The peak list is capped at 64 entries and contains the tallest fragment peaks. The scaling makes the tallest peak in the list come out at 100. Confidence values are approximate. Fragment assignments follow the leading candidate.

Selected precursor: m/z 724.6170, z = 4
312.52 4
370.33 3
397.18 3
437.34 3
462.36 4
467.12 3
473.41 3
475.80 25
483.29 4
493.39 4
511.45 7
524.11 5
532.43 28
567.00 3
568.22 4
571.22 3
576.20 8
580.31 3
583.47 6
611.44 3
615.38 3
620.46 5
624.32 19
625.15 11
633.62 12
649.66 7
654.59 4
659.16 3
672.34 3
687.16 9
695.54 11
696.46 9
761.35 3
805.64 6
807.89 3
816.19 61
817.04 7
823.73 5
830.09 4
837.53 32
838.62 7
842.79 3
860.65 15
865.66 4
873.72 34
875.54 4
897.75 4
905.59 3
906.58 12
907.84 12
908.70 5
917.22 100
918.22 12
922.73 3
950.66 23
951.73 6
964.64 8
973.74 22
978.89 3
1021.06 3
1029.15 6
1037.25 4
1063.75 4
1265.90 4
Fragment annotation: y5 611.44; y8 906.58; y15^2 816.19; y16^2 873.72; y17^2 917.22; y18^2 973.74; y19^3 687.16; b4 511.45; b5 624.32; b7 837.53; b8 950.66; b8^2 475.80; b9 1063.75; b9^2 532.43; b11 1265.90; b11^2 633.62; y18-18^2 964.64; b4-18 493.39; a6 695.54; b7 13C 838.62; b8 13C 951.73
Proposed sequence: RPQELVNLLSDPDQGVEVTGHYETAK, probability 0.99
Modified residues: none
Formula: C125H199N35O44
Monoisotopic mass: 2894.4410 Da
Cleavages seen: 9 of 25
Observed mass: 2894.439 Da

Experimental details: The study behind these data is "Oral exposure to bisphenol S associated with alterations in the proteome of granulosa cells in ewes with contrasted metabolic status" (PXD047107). Material from Ovis aries was analysed. Sample details: strain: Ile-de-France; material: granulosa cells from preovulatory follicles; fraction: gel band 1. Protease used: trypsin. Spectrometer: LTQ Orbitrap Velos. Fragment masses are of low resolution, good to about 0.5 m/z.